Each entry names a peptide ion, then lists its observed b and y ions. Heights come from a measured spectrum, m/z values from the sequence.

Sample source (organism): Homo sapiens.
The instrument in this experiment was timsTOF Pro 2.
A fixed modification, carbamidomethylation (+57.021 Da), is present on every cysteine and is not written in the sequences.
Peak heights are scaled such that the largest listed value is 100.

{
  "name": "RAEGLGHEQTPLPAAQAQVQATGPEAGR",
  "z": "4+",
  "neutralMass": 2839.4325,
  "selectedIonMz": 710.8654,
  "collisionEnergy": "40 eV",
  "mzs": [232.140, 425.712, 527.294, 529.273, 540.265, 584.315, 586.294, 588.791, 645.333, 687.342, 693.860, 721.374, 729.378, 758.379, 764.897, 828.926, 850.417, 864.445, 886.438, 928.474, 931.990, 978.008, 978.475, 985.506, 1042.038, 1079.523, 1113.565, 1184.602, 1289.660],
  "intensities": [53, 42, 31, 42, 47, 26, 62, 49, 100, 29, 28, 13, 98, 58, 89, 36, 71, 51, 37, 57, 42, 81, 24, 44, 5, 31, 28, 24, 25],
  "label": ["y2", "b8++", "b5", "y5", "b10++", "b6", "y6", "b11++", "b12++", "y7", "b13++", "b7", "b14++", "y8", "b15++", "b16++", "b8", "b17++", "y9", "b18++", "y19++", "b19++", "b9", "y10", "b20++", "b10", "y11", "y12", "b12"]
}

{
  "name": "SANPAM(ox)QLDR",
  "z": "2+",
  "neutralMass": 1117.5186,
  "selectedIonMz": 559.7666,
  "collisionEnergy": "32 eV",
  "mzs": [273.119, 290.146, 370.172, 403.230, 441.209, 531.289, 678.324, 749.361, 846.414, 944.414, 960.457],
  "intensities": [68, 59, 61, 60, 56, 53, 38, 100, 88, 77, 44],
  "label": ["b3", "y2", "b4", "y3", "b5", "y4", "y5", "y6", "y7", "b9", "y8"]
}

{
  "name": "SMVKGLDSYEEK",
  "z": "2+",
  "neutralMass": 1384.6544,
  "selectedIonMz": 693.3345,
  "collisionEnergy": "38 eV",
  "mzs": [276.155, 405.198, 655.293, 731.376, 770.320, 883.404, 981.471, 1239.556],
  "intensities": [100, 86, 68, 80, 34, 24, 72, 22],
  "label": ["y2", "y3", "y5", "b7", "y6", "y7", "b9", "b11"]
}

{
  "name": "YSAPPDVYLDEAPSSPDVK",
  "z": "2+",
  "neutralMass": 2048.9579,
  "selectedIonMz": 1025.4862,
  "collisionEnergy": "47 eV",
  "mzs": [246.181, 322.140, 419.193, 458.261, 729.378, 730.341, 800.415, 893.404, 929.457, 1044.484, 1121.515, 1157.568, 1320.632, 1321.595, 1418.647, 1631.780],
  "intensities": [100, 89, 58, 47, 46, 42, 8, 89, 39, 99, 8, 21, 40, 8, 8, 35],
  "label": ["y2", "b3", "b4", "y4", "y7", "b7", "y8", "b8", "y9", "y10", "b10", "y11", "y12", "b12", "b13", "y15"]
}

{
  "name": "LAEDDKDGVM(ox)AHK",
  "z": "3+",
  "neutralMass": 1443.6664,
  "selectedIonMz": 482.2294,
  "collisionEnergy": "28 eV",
  "mzs": [284.172, 314.171, 451.232, 502.244, 508.745, 566.259, 581.258, 630.780, 658.334, 666.298, 773.361, 787.347, 901.456, 1016.483, 1131.510],
  "intensities": [64, 80, 70, 60, 79, 70, 97, 73, 62, 100, 60, 49, 34, 56, 43],
  "label": ["y2", "b3", "y8++", "y4", "y9++", "y10++", "b11++", "y11++", "y6", "y12++", "y7", "b7", "y8", "y9", "y10"]
}

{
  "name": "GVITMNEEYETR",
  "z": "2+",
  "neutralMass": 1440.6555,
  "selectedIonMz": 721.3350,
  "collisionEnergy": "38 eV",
  "mzs": [276.167, 371.229, 405.209, 502.269, 568.273, 697.315, 745.355, 826.358, 940.401, 1037.461, 1071.441, 1172.489, 1285.573],
  "intensities": [35, 50, 28, 69, 44, 85, 34, 56, 100, 33, 74, 46, 41],
  "label": ["y2", "b4", "y3", "b5", "y4", "y5", "b7", "y6", "y7", "b9", "y8", "y9", "y10"]
}

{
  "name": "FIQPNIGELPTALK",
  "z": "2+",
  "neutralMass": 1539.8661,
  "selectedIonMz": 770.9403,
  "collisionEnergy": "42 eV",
  "mzs": [261.160, 389.218, 432.282, 486.271, 529.334, 600.314, 642.419, 713.398, 770.420, 771.461, 828.483, 941.567, 1012.546, 1055.609, 1152.662, 1280.721, 1393.805],
  "intensities": [37, 74, 36, 38, 31, 40, 62, 12, 25, 37, 44, 26, 11, 24, 100, 23, 15],
  "label": ["b2", "b3", "y4", "b4", "y5", "b5", "y6", "b6", "b7", "y7", "y8", "y9", "b9", "y10", "y11", "y12", "y13"]
}

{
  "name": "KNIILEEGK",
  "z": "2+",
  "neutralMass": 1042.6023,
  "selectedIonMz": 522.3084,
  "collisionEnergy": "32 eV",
  "mzs": [243.145, 333.177, 356.229, 462.219, 469.313, 575.304, 582.397, 688.388, 711.440, 801.472, 840.483, 897.504, 915.515],
  "intensities": [30, 41, 29, 41, 28, 100, 32, 35, 47, 62, 31, 31, 56],
  "label": ["b2", "y3", "b3", "y4", "b4", "y5", "b5", "y6", "b6", "y7", "b7", "b8", "y8"]
}

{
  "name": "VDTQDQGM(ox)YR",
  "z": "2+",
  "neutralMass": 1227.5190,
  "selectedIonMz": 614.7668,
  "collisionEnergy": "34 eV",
  "mzs": [316.150, 338.182, 485.218, 542.239, 559.236, 670.298, 785.325, 913.383, 1014.431, 1054.415, 1129.458],
  "intensities": [72, 63, 66, 27, 40, 100, 81, 46, 64, 46, 46],
  "label": ["b3", "y2", "y3", "y4", "b5", "y5", "y6", "y7", "y8", "b9", "y9"]
}

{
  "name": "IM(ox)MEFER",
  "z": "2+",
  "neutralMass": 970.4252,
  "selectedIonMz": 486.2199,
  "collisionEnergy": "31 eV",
  "mzs": [392.167, 451.230, 580.273, 711.313, 797.321, 858.348],
  "intensities": [12, 66, 68, 100, 74, 68],
  "label": ["b3", "y3", "y4", "y5", "b6", "y6"]
}

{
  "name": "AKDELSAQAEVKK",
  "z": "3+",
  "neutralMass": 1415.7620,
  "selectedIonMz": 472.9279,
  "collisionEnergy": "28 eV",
  "mzs": [275.208, 315.166, 430.745, 444.209, 503.319, 557.293, 574.356, 609.322, 644.325, 702.414, 715.362, 843.421, 860.484, 914.458, 973.568],
  "intensities": [74, 60, 100, 65, 50, 9, 46, 58, 78, 51, 27, 48, 51, 58, 58],
  "label": ["y2", "b3", "y8++", "b4", "y4", "b5", "y5", "y11++", "b6", "y6", "b7", "b8", "y8", "b9", "y9"]
}

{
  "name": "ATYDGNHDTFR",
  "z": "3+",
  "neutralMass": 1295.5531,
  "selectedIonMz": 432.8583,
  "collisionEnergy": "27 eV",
  "mzs": [338.164, 423.235, 423.696, 451.182, 481.210, 538.262, 562.741, 613.265, 675.321, 789.364, 846.385, 961.412],
  "intensities": [60, 65, 72, 37, 100, 91, 87, 48, 34, 31, 31, 54],
  "label": ["y5++", "y3", "y7++", "b4", "y8++", "y4", "y9++", "y10++", "y5", "y6", "y7", "y8"]
}